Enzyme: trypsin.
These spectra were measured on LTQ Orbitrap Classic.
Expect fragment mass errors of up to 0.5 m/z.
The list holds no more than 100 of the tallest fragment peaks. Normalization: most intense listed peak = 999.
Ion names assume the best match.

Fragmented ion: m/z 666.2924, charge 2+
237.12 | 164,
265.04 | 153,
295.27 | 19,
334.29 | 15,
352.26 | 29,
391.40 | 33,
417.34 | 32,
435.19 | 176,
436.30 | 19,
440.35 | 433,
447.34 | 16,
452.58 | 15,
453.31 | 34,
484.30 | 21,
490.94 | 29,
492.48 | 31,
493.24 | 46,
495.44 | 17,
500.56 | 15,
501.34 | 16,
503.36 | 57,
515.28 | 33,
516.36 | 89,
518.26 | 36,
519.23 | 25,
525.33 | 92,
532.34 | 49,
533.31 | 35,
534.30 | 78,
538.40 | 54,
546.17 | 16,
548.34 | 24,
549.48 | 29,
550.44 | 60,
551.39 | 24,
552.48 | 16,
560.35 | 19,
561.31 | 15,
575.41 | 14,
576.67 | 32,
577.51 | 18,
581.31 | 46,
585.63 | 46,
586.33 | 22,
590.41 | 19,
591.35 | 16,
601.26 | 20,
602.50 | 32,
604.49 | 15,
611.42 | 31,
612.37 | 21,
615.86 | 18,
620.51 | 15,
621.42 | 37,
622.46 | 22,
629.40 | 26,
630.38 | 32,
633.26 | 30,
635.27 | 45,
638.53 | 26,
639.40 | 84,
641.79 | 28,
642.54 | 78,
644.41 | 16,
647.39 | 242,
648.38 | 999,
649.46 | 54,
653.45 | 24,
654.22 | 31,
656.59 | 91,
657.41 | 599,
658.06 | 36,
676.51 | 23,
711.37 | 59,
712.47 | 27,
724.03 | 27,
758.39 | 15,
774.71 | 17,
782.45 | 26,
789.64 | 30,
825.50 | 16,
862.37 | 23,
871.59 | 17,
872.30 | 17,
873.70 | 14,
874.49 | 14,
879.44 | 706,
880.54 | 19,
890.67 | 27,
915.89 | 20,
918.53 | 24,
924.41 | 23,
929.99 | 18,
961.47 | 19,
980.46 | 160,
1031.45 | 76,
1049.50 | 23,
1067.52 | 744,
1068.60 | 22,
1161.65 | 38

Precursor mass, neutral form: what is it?
Result 1330.570 Da; calc: (m/z − 1.00728) × 2.

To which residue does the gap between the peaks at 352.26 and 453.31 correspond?
A difference of 101.05 is observed; it matches threonine (T), residue mass 101.05.

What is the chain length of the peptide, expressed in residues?
11 residues.

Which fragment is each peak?
1067.52 = y9, 879.44 = y7, 657.41 = parent-H2O^2, 440.35 = y7^2, 647.39 = b6-H2O, 435.19 = b4-H2O, 237.12 = a2, 980.46 = y8, 265.04 = b2, 525.33 = y9-H2O^2, 550.44 = b5, 538.40 = y4, 532.34 = b5-H2O, 453.31 = b4, 391.40 = y3, 352.26 = b3, 782.45 = y6, 551.39 = b5 13C, 862.37 = y7-NH3, 1049.50 = y9-H2O, 1068.60 = y9 13C, 880.54 = y7 13C, 436.30 = b4-H2O 13C

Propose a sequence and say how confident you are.
TYSTPDEFSER 99%

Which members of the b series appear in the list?
b2, b3, b4 and b5.